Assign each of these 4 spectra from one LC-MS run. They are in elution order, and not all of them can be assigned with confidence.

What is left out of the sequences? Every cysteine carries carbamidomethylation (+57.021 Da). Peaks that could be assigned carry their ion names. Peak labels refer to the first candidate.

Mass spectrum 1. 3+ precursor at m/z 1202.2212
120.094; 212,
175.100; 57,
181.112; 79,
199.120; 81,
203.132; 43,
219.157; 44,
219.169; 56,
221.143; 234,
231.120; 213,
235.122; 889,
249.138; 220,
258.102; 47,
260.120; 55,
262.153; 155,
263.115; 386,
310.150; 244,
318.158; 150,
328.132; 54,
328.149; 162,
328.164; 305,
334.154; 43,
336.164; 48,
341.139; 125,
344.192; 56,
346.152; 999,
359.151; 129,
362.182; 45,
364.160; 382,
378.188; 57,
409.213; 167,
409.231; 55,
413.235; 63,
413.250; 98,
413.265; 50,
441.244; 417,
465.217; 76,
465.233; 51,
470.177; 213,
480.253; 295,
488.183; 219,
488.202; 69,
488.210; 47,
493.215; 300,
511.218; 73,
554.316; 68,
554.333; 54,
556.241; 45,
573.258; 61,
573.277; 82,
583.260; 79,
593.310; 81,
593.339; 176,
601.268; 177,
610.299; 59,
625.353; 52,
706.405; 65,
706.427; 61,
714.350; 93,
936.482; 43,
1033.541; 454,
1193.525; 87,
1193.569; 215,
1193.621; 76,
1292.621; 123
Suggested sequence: none found

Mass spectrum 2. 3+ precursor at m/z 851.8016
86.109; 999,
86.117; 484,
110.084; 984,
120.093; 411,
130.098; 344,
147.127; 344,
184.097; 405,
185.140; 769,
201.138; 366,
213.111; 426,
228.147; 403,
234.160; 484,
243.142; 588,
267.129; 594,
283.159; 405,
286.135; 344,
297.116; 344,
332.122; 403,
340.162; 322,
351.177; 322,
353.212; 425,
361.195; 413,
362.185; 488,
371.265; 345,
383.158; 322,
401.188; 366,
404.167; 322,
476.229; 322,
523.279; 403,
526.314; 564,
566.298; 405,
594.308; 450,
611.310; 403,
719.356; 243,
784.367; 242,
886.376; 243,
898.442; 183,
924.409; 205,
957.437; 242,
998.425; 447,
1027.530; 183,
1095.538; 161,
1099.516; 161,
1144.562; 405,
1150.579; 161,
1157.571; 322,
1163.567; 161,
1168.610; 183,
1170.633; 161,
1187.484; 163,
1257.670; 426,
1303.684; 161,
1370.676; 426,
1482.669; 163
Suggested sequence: not identified

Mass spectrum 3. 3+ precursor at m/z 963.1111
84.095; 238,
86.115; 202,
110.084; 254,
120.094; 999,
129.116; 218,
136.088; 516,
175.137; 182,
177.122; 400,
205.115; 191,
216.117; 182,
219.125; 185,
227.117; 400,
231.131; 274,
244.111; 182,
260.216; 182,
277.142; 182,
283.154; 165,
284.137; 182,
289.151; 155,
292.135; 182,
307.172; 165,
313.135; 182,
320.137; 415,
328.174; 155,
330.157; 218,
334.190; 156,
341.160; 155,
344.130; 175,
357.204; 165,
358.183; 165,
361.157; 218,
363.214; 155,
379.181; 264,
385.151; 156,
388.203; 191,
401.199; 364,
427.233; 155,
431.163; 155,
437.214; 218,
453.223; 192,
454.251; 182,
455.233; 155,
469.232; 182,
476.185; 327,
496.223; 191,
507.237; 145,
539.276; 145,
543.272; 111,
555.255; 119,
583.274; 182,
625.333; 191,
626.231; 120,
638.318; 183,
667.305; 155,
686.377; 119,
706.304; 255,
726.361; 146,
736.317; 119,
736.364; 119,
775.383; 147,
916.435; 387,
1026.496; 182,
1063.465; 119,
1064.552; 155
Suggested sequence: GIISFVGSVPCYDCGECIAVCPVGALS (confidence 0.50); else anything else (confidence 0.50)

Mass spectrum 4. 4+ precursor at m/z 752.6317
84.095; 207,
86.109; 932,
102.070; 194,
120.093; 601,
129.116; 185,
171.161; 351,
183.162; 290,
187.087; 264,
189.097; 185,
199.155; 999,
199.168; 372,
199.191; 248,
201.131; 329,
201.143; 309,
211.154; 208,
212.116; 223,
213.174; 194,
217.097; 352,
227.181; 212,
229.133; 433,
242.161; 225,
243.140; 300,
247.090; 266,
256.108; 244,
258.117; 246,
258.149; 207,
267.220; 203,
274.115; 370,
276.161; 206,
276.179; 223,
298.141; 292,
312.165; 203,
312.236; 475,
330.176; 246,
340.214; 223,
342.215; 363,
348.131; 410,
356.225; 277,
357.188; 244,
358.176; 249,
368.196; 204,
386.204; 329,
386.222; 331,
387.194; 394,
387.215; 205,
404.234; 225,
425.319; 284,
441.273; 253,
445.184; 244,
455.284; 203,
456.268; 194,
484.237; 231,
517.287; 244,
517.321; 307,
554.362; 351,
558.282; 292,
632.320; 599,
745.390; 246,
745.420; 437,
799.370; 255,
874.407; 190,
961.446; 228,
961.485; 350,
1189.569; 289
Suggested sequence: not identified

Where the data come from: Conditions of this sample: organism: Helicobacter pylori. The protein sample was treated with trypsin for digestion.